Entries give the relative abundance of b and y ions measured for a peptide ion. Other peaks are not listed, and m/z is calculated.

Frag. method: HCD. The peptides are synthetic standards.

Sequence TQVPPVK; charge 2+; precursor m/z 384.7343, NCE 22
* 147.1128=71 [y1]
* 220.6470=18 [y4^2]
* 230.1135=919 [b2]
* 329.1819=203 [b3]
* 334.2105=55 [y6^2]
* 343.2340=81 [y3]
* 426.2347=8 [b4]
* 440.2867=877 [y4]
* 539.3552=999 [y5]
* 622.3559=23 [b6]
* 667.4138=45 [y6]

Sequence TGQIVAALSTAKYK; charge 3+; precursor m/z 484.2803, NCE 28
* 147.1128=113 [y1]
* 159.0764=668 [b2]
* 255.1577=12 [y4^2]
* 287.1350=876 [b3]
* 305.6816=86 [y5^2]
* 310.1761=150 [y2]
* 349.1976=249 [y6^2]
* 400.2191=220 [b4]
* 405.7396=239 [y7^2]
* 438.2711=108 [y3]
* 441.2582=323 [y8^2]
* 476.7767=805 [y9^2]
* 499.2875=92 [b5]
* 509.3082=221 [y4]
* 526.3110=999 [y10^2]
* 570.3246=137 [b6]
* 571.3324=32 [b12^2]
* 582.8530=807 [y11^2]
* 610.3559=310 [y5]
* 641.3617=186 [b7]
* 646.8823=275 [y12^2]
* 675.3930=513 [y13^2]
* 697.3879=875 [y6]
* 754.4457=22 [b8]
* 810.4720=276 [y7]
* 881.5091=277 [y8]
* 952.5462=418 [y9]
* 1051.6146=155 [y10]
* 1164.6987=23 [y11]

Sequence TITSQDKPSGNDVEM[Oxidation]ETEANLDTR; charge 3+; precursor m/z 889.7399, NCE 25
* 175.1190=92 [y1]
* 215.1390=852 [b2]
* 276.1666=937 [y2]
* 316.1867=350 [b3]
* 391.1936=452 [y3]
* 403.2187=41 [b4]
* 460.2276=35 [y8^2]
* 504.2776=253 [y4]
* 524.7489=13 [y9^2]
* 531.2773=72 [b5]
* 598.2666=280 [y10^2]
* 618.3206=584 [y5]
* 622.7913=480 [b12^2]
* 646.3043=150 [b6]
* 662.7879=155 [y11^2]
* 672.3255=148 [b13^2]
* 689.3577=999 [y6]
* 712.3221=60 [y12^2]
* 736.8468=181 [b14^2]
* 769.8356=24 [y13^2]
* 774.3992=181 [b7]
* 810.3645=163 [b15^2]
* 818.4003=794 [y7]
* 855.3678=15 [y15^2]
* 871.4520=19 [b8]
* 874.8858=153 [b16^2]
* 898.8838=18 [y16^2]
* 919.4479=891 [y8]
* 925.4097=72 [b17^2]
* 947.4102=160 [y17^2]
* 958.4840=62 [b9]
* 989.9310=36 [b18^2]
* 1011.4576=122 [y18^2]
* 1015.5055=17 [b10]
* 1025.4495=26 [b19^2]
* 1048.4906=508 [y9]
* 1068.9711=114 [y19^2]
* 1082.4709=21 [b20^2]
* 1129.5483=151 [b11]
* 1133.0004=52 [y20^2]
* 1176.5165=194 [y21^2]
* 1195.5260=427 [y10]
* 1196.5265=194 [b22^2]
* 1227.0403=579 [y22^2]
* 1244.5753=198 [b12]
* 1324.5685=340 [y11]
* 1343.6438=253 [b13]
* 1423.6370=33 [y12]
* 1472.6864=171 [b14]
* 1619.7218=23 [b15]
* 1748.7643=19 [b16]
* 1893.8131=17 [y17]

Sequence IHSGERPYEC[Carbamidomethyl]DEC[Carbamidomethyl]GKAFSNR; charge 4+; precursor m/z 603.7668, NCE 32
* 175.1190=22 [y1]
* 251.1503=319 [b2]
* 338.1823=26 [b3]
* 361.7008=18 [y6^2]
* 376.1939=53 [y3]
* 390.2116=25 [y7^2]
* 470.2269=72 [y8^2]
* 470.7354=49 [b8^2]
* 523.2623=146 [y4]
* 524.2463=43 [b5]
* 534.7482=99 [y9^2]
* 535.2567=57 [b9^2]
* 578.2400=12 [y14^3]
* 594.2994=332 [y5]
* 630.2737=12 [y15^3]
* 630.6017=11 [b16^3]
* 672.2770=24 [y11^2]
* 672.7855=50 [b11^2]
* 673.2879=26 [y16^3]
* 692.2950=102 [y17^3]
* 721.3057=999 [y18^3]
* 737.3068=41 [b12^2]
* 766.9920=78 [y19^3]
* 779.4158=74 [y7]
* 817.3221=12 [b13^2]
* 818.3300=11 [y13^2]
* 845.8328=13 [b14^2]
* 866.8563=38 [y14^2]
* 939.4465=30 [y8]
* 1068.4891=19 [y9]
* 1069.5061=17 [b9]

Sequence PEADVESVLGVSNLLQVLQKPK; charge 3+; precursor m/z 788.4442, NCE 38
* 147.1128=101 [y1]
* 227.1026=860 [b2]
* 244.1656=667 [y2]
* 298.1397=602 [b3]
* 372.2605=439 [y3]
* 413.1667=999 [b4]
* 500.3191=208 [y4]
* 512.2351=417 [b5]
* 613.4032=394 [y5]
* 634.3903=51 [y11^2]
* 641.2777=324 [b6]
* 712.4716=384 [y6]
* 728.3098=324 [b7]
* 768.9772=54 [y14^2]
* 827.3781=270 [b8]
* 840.5302=397 [y7]
* 940.4622=116 [b9]
* 953.6143=498 [y8]
* 997.4836=189 [b10]
* 1066.6982=100 [y9]
* 1180.7412=90 [y10]
* 1267.7732=279 [y11]
* 1366.8417=61 [y12]
* 1423.8632=208 [y13]
* 1536.9471=83 [y14]